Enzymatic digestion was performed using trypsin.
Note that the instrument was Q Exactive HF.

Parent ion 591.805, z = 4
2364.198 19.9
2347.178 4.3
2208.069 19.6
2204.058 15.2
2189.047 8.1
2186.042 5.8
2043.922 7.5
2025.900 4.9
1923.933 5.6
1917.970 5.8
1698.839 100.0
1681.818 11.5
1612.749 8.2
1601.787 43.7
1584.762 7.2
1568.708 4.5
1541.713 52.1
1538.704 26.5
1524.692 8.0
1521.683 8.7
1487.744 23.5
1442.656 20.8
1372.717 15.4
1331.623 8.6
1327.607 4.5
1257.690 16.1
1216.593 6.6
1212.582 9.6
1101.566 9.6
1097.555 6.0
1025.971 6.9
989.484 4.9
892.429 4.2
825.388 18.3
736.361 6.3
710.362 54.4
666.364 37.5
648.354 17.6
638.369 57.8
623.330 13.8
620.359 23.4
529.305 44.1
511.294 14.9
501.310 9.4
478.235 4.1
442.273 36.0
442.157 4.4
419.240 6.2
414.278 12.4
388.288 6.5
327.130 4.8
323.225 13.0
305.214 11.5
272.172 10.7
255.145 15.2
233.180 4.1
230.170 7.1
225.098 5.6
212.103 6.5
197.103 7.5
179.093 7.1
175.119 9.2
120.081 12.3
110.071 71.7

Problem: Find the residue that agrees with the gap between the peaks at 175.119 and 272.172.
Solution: It works out to 97.053, which fits proline (P) (residue mass 97.053).

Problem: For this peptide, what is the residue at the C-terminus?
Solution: The residue is arginine (R).

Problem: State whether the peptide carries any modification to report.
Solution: Yes, a TMTpro tag on the N-terminus and a TMTpro tag on K8.

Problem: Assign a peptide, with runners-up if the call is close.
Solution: (tmtpro)-HSHPNDDK(tmtpro)DSGFFPR
P(correct): 0.99
Could also be: none

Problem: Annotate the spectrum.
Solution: immonium H = 110.07, immonium F = 120.08, y1+ = 175.12, int(SH-CO) = 197.10, int(PN) = 212.10, int(SH) = 225.10, b4+++ = 255.15, y2+ = 272.17, cleaved tag = 305.21, int(PND) = 327.13, a1+ = 414.28, y3+ = 419.24, int(PNDD) = 442.16, b1+ = 442.27, a2+ = 501.31, b2-H2O+ = 511.29, b2+ = 529.31, y5+ = 623.33, a3+ = 638.37, b3-H2O+ = 648.35, b3+ = 666.36, y6+ = 710.36, y7+ = 825.39, int(PNDDK(tmtpro)D) = 989.48, y8+ = 1257.69, y9+ = 1372.72, y10+ = 1487.74, y11-NH3+ = 1584.76, y11+ = 1601.79, y12-NH3+ = 1681.82, y12+ = 1698.84, precursor+ = 2364.20

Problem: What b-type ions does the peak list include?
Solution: b1, b2, b3 and b4.

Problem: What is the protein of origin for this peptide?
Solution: Anion exchange protein 3 (Slc4a3, P23348), residues 424 to 438.

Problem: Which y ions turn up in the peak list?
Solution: y1, y2, y3, y5, y6, y7, y8, y9, y10, y11 and y12.

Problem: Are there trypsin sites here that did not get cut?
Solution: 1, namely after K8.